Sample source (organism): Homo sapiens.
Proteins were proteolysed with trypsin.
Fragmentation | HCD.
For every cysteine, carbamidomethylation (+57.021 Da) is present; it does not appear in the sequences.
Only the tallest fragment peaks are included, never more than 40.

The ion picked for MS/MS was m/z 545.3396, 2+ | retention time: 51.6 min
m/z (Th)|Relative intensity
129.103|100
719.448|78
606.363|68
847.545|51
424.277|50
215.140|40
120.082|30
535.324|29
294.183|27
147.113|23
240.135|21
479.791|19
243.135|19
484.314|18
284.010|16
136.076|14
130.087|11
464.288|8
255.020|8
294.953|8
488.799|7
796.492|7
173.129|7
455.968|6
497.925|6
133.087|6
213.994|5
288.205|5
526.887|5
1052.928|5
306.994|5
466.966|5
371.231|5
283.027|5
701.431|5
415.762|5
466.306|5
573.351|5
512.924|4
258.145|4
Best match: [Acetyl]-SLKIAAGIFK, probability 99%
Molecular formula: C52H88N12O13
Precursor error: +4.8 ppm
Observed mass: 1088.665 Da
Order not shown by the fragments: S1-L2, G7-I8
Assigned peaks: 120.082 is F immonium; 129.103 is y1-H2O; 130.087 is y1-NH3; 147.113 is y1; 215.140 is a2; 243.135 is b2; 294.183 is y2; 371.231 is b3; 415.762 is y8-NH3++; 424.277 is y8++; 464.288 is y4; 466.306 is b4-H2O; 484.314 is b4; 535.324 is y5; 606.363 is y6; 719.448 is y7; 796.492 is b8; 847.545 is y8